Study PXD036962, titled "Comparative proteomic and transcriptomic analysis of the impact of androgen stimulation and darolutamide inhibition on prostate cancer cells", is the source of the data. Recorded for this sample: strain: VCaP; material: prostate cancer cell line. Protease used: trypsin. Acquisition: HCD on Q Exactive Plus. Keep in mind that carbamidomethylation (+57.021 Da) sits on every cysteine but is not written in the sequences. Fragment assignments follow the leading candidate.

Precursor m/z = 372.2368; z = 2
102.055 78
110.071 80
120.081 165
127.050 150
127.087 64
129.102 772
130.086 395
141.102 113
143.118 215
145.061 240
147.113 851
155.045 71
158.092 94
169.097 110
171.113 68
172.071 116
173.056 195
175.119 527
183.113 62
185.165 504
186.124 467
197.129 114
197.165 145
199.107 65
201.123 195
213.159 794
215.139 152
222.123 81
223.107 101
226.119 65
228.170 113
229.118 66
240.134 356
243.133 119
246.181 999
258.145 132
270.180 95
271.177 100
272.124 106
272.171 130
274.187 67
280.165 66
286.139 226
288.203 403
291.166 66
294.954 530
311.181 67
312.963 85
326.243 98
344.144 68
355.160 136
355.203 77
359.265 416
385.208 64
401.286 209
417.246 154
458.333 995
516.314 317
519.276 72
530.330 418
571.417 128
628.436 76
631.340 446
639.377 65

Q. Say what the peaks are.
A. y1 +K (147.11), y2 +V (246.18), y3 +I (359.27), y4 +V (458.33), y5 +I (571.42), y6 +G (628.44), b2 +DG (173.06), b3 +I (286.14), b4 +V (385.21), y1-H2O (129.10), y1-NH3 (130.09), y2-H2O (228.17), b2-H2O (155.05), a2 (145.06), a3 (258.15), internal GIV (270.18), internal IVI (326.24)

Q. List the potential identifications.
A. DGIVIVK
P(correct): 0.99
Competing matches: none

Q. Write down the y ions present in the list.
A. y1, y2, y3, y4, y5 and y6.

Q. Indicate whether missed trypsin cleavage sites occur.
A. Count: 0.

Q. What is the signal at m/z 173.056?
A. At m/z 173.056 the ion is b2, which denotes the first 2 residues (DG), charge 1+.